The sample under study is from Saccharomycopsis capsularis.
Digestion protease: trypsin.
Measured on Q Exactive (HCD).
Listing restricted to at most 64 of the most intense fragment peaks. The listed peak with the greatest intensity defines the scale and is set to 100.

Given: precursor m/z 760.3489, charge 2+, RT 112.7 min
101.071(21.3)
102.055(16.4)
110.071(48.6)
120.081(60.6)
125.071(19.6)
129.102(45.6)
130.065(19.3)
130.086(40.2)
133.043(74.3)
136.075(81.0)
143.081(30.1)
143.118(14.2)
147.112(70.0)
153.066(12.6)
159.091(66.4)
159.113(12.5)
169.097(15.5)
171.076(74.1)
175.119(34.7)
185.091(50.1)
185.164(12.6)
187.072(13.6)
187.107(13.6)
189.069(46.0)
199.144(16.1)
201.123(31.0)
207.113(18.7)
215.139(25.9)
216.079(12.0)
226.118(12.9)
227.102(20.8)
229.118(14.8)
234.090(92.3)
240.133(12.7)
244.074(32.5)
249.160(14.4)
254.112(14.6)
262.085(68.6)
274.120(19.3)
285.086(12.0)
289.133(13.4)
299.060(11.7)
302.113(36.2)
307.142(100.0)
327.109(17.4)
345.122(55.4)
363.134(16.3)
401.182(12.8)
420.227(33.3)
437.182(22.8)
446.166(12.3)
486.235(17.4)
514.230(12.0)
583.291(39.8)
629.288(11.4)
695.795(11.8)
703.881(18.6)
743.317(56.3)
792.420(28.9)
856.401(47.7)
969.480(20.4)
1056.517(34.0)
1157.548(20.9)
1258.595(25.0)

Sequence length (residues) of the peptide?
12 residues long.

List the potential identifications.
C(cam)TTTSLLC(cam)YLC(cam)K - 99%

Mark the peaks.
[(147.112, "y1"), (307.142, "y2"), (420.227, "y3"), (583.291, "y4"), (743.317, "y5"), (856.401, "y6"), (969.480, "y7"), (1056.517, "y8"), (1157.548, "y9"), (1258.595, "y10"), (262.085, "b2"), (363.134, "b3"), (129.102, "y1-H2O"), (130.086, "y1-NH3"), (289.133, "y2-H2O"), (244.074, "b2-H2O"), (345.122, "b3-H2O"), (446.166, "b4-H2O"), (133.043, "a1"), (234.090, "a2"), (201.123, "int SL"), (274.120, "int LC(cam)"), (437.182, "int LC(cam)Y"), (136.075, "imm(Y)")]

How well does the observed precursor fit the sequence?
The calculated value is m/z 760.3513, and the resulting error is -3.2 ppm.

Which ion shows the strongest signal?
Peak at m/z 307.142, assigned y2: the last 2 residues (CK), charge 1+.